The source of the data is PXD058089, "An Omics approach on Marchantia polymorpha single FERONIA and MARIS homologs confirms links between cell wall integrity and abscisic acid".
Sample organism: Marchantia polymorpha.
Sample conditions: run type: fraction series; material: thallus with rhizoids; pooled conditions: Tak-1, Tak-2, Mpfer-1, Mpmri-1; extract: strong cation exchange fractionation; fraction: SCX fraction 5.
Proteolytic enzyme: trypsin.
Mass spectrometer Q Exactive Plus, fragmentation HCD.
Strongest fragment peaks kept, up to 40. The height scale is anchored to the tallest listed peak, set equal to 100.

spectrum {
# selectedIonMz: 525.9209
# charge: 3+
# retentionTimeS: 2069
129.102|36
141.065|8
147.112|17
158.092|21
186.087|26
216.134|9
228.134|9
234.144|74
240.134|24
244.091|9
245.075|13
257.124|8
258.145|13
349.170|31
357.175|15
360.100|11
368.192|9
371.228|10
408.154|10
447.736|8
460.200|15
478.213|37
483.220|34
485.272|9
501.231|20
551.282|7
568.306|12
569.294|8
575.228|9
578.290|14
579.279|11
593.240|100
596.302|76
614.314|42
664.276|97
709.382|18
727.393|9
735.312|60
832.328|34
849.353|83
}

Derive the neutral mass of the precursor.
Computed: 1574.741 Da. Method: (m/z − 1.00728) × 3.

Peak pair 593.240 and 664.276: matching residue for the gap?
For a gap of 71.036, the match is alanine (A), with residue mass 71.037.

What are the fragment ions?
ion	m/z
y1 +K	147.11
y2 +S	234.14
y3 +D	349.17
y4 +E	478.21
y5 +D	593.24
y6 +A	664.28
y7 +A	735.31
y8 +N	849.35
b2 +EK	258.15
b4 +QD	501.23
b5 +L	614.31
b6 +I	727.39
y1-H2O	129.10
y2-H2O	216.13
y4-H2O	460.20
y5-H2O	575.23
y8-NH3	832.33
b2-H2O	240.13
b3-H2O	368.19
b4-H2O	483.22
b5-H2O	596.30
b6-H2O	709.38
b8-H2O++	447.74
int NA-CO	158.09
int NA	186.09
int IN	228.13
int QD	244.09
int DE	245.08
int NAA	257.12
int QDL	357.18
int DED	360.10
int KQDL	485.27

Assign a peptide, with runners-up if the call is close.
EKQDLINAADEDSK
Probability: 0.99

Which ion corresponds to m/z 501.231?
The peak at m/z 501.231 is b4: the first 4 residues (EKQD), charge 1+.

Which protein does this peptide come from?
ATP synthase subunit b, chloroplastic (atpF, P06291), residues 106 to 119.

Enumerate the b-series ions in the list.
b2, b4, b5 and b6.